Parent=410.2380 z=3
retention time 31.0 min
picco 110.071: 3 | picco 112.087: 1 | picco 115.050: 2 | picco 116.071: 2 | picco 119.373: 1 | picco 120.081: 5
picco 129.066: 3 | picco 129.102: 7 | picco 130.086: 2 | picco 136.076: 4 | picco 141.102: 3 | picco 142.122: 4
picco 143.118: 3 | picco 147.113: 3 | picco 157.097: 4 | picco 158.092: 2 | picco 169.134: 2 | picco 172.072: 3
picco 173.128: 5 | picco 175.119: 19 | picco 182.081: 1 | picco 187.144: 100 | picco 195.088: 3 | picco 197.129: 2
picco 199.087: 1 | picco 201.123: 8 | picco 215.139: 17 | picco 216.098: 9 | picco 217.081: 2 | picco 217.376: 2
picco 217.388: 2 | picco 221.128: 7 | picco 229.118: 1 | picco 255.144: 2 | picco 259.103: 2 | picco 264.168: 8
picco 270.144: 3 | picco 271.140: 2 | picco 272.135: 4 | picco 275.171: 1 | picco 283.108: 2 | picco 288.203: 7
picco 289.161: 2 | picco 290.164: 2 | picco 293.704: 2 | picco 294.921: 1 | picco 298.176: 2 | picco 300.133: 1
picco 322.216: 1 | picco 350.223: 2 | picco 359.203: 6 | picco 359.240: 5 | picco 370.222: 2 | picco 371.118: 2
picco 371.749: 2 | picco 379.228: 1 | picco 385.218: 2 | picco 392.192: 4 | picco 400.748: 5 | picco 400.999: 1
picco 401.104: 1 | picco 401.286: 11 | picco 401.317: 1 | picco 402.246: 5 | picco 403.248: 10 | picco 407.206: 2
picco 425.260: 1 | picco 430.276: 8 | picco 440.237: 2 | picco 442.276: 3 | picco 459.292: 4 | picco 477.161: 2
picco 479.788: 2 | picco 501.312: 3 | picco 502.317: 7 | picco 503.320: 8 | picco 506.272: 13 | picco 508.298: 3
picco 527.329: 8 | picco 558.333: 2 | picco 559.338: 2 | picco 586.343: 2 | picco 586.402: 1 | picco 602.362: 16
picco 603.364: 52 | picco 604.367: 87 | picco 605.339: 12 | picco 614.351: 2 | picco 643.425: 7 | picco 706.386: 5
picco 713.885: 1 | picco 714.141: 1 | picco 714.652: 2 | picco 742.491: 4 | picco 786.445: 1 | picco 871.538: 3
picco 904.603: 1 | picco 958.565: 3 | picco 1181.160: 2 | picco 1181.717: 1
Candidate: VGNSEVK[GG]IIR
Probability correct: 90%
Modifications: a diglycine remnant of ubiquitin on K7
Molecular formula: C52H93N17O17
Calculated monoisotopic mass: 1227.6935 Da
Error: -1.1 ppm
Bonds covered: 8 of 9
Source protein: Nitrogen regulatory protein areA GATA-like domain-containing protein (A0A0F7SKR6)
Residues: 482-491
Protein's organism: Phaffia rhodozyma
Neutral mass: 1227.692 Da
Marked peaks:
- 175.119: y1
- 288.203: y2
- 401.286: y3
- 643.425: y4
- 322.216: y4 2+
- 742.491: y5
- 371.749: y5 2+
- 871.538: y6
- 958.565: y7
- 479.788: y7 2+
- 157.097: b2
- 271.140: b3
- 158.092: y1-NH3
- 129.102: a2
- 112.087: imm. R-NH3

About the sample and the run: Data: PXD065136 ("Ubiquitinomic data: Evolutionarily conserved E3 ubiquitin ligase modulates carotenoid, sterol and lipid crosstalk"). The sample under study is from Phaffia rhodozyma. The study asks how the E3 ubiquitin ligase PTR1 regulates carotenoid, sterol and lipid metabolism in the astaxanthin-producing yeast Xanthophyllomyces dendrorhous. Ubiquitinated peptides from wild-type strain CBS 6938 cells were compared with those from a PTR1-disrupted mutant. Experimental condition: strain: CBS 6938; material: cells; time: 12 h culture; extract: K-ε-GG ubiquitin remnant peptide enrichment. Proteins were proteolysed with trypsin. How were the spectra acquired? On Q Exactive HF-X, using HCD.